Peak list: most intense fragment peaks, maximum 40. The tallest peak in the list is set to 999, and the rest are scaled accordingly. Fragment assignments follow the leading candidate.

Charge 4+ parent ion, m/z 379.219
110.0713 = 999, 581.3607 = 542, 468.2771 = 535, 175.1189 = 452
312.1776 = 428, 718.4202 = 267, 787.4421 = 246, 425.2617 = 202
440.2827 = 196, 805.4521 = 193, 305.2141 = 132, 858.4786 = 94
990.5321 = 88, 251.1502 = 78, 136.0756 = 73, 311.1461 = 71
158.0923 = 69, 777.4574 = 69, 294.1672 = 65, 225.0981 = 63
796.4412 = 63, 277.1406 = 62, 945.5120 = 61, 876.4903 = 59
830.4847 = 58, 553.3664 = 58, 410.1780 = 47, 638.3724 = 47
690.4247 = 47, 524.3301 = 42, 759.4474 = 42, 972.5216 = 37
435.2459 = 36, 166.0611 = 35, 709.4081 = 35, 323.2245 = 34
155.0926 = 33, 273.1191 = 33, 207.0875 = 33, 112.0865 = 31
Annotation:
ion	m/z
y1 +R	175.1189
y2 +H	312.1776
y3 +L	425.2617
y4 +V	524.3301
y5 +N	638.3724
y6 +A	709.4081
y7 +S	796.4412
b1 +[TMTpro]-Y	468.2771
b2 +I	581.3607
b3 +H	718.4202
b4 +S	805.4521
b5 +A	876.4903
b6 +N	990.5321
y1-17	158.0923
y2-18	294.1672
b4-18	787.4421
b5-18	858.4786
b6-18	972.5216
a1	440.2827
a2	553.3664
a3	690.4247
a4	777.4574
HS-18 internal	207.0875
HS internal	225.0981
IH internal	251.1502
SAN internal	273.1191
HSAN internal	410.1780
imm(H)	110.0713
imm(R-17)	112.0865
imm(Y)	136.0756
tag ion	305.2141
Match: [TMTpro]-YIHSANVLHR (very high)
Mods: a TMTpro tag on the N-terminus
Cleavages seen: 9 of 9

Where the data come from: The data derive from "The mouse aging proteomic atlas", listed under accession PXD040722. Material from Mus musculus was analysed. Sample details: strain: C57BL/6J; genotype: wild type; mixed in run: ages 6, 15, 24 and 30 months. The digest was prepared with trypsin. Which instrument? Orbitrap Fusion Lumos.